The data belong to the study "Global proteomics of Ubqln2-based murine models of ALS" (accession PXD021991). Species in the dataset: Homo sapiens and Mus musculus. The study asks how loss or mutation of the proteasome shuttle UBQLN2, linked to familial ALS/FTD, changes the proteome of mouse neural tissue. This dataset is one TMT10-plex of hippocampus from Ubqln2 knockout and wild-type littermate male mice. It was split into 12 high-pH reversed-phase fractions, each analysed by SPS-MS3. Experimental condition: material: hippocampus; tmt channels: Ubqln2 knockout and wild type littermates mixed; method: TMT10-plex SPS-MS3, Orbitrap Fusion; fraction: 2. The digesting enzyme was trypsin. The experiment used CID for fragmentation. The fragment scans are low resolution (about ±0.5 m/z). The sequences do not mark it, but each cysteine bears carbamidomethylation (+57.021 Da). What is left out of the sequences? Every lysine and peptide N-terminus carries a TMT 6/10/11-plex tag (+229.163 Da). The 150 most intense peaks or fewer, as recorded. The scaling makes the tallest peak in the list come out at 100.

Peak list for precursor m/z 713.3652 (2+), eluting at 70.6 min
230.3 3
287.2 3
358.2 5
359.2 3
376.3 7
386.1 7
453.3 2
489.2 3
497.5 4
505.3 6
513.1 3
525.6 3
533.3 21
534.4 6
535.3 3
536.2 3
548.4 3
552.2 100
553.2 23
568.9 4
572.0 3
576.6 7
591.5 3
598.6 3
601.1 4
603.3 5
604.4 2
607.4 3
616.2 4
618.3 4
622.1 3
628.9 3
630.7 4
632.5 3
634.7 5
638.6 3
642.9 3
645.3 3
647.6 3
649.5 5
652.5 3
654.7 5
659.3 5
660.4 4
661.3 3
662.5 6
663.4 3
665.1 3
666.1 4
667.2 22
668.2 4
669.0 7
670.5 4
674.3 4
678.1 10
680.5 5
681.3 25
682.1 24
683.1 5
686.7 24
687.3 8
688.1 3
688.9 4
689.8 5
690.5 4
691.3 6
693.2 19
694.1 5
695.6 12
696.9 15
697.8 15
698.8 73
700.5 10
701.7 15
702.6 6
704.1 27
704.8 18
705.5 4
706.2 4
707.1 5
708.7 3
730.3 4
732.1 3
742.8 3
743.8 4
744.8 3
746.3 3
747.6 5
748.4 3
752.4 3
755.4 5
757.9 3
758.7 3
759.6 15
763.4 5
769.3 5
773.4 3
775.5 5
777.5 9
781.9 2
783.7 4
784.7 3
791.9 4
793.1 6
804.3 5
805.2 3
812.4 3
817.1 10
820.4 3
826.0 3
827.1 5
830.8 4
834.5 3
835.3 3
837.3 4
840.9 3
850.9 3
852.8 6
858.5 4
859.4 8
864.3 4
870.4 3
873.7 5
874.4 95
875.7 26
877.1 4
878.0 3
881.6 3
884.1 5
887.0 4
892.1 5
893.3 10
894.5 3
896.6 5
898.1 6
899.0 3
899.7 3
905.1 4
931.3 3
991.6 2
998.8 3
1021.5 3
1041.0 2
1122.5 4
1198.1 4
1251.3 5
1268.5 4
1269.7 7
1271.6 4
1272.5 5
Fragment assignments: 552.2: y4; 667.2: y5; 893.3: y7; 287.2: b1; 386.1: b2; 533.3: b3; 874.4: b6; 1021.5: b7; 358.2: a2; 505.3: a3; 704.1: precursor-H2O++; 534.4: b3 13C; 553.2: y4 13C; 668.2: y5 13C; 894.5: y7 13C
Candidates: {"GVFPEN[+0.9840]FTER": "high, 98%"}
PTMs: deamidation on N6 | Error: +1.4 ppm | Share of listed intensity explained: 30% | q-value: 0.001 | Measured neutral mass: 1424.716 Da